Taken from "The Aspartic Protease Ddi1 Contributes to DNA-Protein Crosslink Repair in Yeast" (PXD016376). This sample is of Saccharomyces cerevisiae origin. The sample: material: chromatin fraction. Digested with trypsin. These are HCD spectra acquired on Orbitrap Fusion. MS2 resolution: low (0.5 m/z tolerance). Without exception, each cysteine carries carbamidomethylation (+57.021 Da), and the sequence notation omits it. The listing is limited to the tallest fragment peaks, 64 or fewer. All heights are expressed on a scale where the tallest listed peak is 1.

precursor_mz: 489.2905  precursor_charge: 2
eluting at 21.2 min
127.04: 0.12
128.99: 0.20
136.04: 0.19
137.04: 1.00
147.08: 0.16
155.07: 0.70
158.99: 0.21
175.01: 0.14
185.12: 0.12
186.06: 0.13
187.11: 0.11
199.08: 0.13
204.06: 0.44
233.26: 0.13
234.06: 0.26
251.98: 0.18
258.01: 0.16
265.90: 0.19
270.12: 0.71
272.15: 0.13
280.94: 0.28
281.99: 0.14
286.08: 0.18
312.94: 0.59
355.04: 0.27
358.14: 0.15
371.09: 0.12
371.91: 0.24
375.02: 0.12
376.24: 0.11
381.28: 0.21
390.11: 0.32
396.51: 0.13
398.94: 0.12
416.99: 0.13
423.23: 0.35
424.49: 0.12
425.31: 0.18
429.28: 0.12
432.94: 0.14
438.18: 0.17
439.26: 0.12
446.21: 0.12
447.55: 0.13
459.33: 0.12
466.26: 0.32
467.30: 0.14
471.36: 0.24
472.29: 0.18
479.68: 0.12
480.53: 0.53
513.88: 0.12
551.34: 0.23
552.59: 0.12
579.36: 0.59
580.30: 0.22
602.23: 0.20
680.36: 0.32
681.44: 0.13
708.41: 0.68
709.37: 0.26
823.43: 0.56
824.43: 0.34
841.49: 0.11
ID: R[+10.0083]VSILEDK[+8.0142]
How sure: firm, 99%
Other possibilities: none
Molecular formula: C29[13C]12H74N6[15N]6O14 | Intensity explained: 39% | Bonds covered: 4 of 7 | Protein's organism: Saccharomyces cerevisiae | Neutral mass: 976.566 Da | Order taken from the database: R1-I4
Assignments: 155.07 [y1] | 270.12 [y2] | 466.26 [b4] | 579.36 [b5] | 708.41 [b6] | 823.43 [b7] | 137.04 [y1-H2O] | 480.53 [precursor-H2O^2] | 467.30 [b4 13C] | 580.30 [b5 13C] | 709.37 [b6 13C] | 824.43 [b7 13C]